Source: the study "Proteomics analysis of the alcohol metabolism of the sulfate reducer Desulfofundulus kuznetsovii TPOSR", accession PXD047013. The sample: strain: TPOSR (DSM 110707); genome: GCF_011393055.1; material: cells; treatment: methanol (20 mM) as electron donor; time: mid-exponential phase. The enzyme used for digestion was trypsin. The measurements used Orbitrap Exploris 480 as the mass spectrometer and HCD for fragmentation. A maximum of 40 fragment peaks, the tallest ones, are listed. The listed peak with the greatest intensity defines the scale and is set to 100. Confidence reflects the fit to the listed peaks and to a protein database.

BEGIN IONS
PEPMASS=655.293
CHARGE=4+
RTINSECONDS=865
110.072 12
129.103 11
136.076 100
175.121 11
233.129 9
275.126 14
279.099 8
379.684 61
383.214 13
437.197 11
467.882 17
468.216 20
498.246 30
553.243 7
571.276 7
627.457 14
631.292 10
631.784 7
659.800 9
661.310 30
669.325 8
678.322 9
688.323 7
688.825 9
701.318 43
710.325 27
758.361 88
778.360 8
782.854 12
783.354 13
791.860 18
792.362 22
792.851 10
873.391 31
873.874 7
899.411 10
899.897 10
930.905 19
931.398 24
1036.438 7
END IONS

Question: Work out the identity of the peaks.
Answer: 175.121 is y1 | 383.214 is y3 | 498.246 is y4 | 661.310 is y5 | 758.361 is y6 | 379.684 is y6++ | 873.391 is y7 | 437.197 is y7++ | 792.851 is y14++ | 275.126 is b2 | 553.243 is b9++ | 631.292 is b11++ | 659.800 is b12++ | 710.325 is b13++ | 791.860 is b14++ | 930.905 is b16++ | 701.318 is b13-H2O++ | 782.854 is b14-H2O++ | 783.354 is b14-NH3++ | 279.099 is internal YD | 110.072 is Imm-H | 136.076 is Imm-Y | 792.362 is b14++ 13C

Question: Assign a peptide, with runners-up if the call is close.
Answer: HHM(ox)FGRDHAGVGTYYDPYDAHR
Estimated probability: 99%

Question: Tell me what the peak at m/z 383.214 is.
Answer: The peak at m/z 383.214 belongs to y3, i.e. the last 3 residues (AHR), charge 1+.